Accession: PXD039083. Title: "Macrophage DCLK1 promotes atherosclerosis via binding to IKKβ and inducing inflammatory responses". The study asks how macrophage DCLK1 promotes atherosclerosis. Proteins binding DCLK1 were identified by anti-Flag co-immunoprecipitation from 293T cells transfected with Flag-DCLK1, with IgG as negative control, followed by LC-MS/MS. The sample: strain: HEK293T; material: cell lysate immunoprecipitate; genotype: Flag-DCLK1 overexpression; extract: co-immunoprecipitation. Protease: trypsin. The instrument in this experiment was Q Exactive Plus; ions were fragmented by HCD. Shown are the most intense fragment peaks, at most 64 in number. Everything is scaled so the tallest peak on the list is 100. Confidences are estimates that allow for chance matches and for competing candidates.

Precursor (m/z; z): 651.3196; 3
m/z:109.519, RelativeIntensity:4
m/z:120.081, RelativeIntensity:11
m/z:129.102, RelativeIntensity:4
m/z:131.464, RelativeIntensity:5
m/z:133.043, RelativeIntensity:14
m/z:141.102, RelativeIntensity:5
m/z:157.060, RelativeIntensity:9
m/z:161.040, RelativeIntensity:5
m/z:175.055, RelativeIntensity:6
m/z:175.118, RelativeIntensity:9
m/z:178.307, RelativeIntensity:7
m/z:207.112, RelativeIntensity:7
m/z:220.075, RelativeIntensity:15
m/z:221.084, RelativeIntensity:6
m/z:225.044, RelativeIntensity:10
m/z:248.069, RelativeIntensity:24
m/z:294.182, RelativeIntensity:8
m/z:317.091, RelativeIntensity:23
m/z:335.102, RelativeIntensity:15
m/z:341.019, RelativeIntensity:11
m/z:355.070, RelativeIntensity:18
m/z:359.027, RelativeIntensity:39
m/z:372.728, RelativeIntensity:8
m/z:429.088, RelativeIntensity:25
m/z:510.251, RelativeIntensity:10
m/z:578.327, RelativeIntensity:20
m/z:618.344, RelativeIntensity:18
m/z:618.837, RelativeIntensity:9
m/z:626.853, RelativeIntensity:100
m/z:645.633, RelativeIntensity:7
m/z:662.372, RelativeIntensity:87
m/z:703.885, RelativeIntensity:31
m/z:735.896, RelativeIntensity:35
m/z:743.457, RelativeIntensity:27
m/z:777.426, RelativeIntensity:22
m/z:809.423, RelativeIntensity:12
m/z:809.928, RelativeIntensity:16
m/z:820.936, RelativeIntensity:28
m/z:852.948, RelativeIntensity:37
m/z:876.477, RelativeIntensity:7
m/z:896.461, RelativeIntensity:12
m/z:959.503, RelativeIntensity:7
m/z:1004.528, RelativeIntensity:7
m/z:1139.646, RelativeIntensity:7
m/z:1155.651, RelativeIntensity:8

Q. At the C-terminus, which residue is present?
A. Arginine [R].

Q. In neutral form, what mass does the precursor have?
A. 1950.937 Da, calculated as (m/z − 1.00728) × 3.

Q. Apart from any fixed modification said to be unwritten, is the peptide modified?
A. Yes. On the peptide: carbamidomethylation on C1 and oxidation on M5.

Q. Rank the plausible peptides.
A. C(+57.02)SSFM(+15.99)APPVTDLGELRR, 99%

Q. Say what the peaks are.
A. 626.85: y11²⁺; 662.37: y12²⁺; 852.95: y15²⁺; 735.90: y13²⁺; 820.94: y15-CH4SO²⁺; 743.46: y6; 248.07: b2; 317.09: b3-H2O; 777.43: y14-CH4SO²⁺; 578.33: y10²⁺; 618.34: y11-NH3²⁺; 809.93: y14²⁺ 13C; 335.10: b3; 220.08: a2; 133.04: a1; 809.42: y14²⁺; 896.46: y16²⁺; 120.08: Imm-F; 175.12: y1; 1155.65: y10; 294.18: int PPV; 645.63: parent-NH3³⁺

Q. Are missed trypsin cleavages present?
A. Missed after R16; count 1.

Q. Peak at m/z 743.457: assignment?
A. The peak at m/z 743.457 is y6: the last 6 residues (LGELRR), charge 1+.

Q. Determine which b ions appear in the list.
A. b2 and b3.